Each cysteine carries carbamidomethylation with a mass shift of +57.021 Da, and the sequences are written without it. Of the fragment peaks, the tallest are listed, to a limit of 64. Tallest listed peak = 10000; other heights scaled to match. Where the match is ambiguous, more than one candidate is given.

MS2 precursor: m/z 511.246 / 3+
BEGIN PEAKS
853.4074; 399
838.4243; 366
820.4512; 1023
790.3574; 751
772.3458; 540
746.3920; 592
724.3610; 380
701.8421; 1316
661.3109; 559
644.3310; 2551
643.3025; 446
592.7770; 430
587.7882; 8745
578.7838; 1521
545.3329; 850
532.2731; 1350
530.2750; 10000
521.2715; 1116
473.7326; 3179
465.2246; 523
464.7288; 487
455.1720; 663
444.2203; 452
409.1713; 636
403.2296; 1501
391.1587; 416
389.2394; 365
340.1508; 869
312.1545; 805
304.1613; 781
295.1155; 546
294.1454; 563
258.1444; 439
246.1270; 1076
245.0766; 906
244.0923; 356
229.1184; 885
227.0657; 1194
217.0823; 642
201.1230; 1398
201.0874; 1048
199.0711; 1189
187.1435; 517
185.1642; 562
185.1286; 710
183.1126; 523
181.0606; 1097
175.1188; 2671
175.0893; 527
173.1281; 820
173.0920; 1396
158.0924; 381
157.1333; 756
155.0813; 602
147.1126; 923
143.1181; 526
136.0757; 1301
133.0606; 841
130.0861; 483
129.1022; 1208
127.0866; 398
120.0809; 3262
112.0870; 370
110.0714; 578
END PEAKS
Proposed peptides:
- EDLDLREEEVER | 0.99
Modified residues: none
Elemental formula: C62H102N18O27
Calculated monoisotopic mass: 1530.7162 Da
Share of listed intensity explained: 62%
Bonds covered: 11 of 11
Organism: Giardia intestinalis
Residues the ladder does not order: none
Fragment assignments: 175.1188 (y1 +R); 304.1613 (y2 +E); 403.2296 (y3 +V); 532.2731 (y4 +E); 661.3109 (y5 +E); 790.3574 (y6 +E); 473.7326 (y7++ +R); 530.2750 (y8++ +L); 587.7882 (y9++ +D); 644.3310 (y10++ +L); 701.8421 (y11++ +D); 245.0766 (b2 +ED); 158.0924 (y1-NH3); 643.3025 (y5-H2O); 772.3458 (y6-H2O); 464.7288 (y7-H2O++); 465.2246 (y7-NH3++); 521.2715 (y8-H2O++); 578.7838 (y9-H2O++); 227.0657 (b2-H2O); 340.1508 (b3-H2O); 455.1720 (b4-H2O); 724.3610 (b6-H2O); 853.4074 (b7-H2O); 217.0823 (a2); 201.1230 (int(DL-CO)); 229.1184 (int(DL)); 112.0870 (immonium R-NH3)

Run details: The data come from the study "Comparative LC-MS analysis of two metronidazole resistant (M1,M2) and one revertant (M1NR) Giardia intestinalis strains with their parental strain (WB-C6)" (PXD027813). The sample material stems from Giardia lamblia ATCC 50803. Conditions of this sample: material: trophozoite cells; medium: TYI-S-33; strain: WB-C6; genotype: parental, metronidazole sensitive. The protease here was trypsin. Instrument and fragmentation method: Q Exactive Plus, HCD.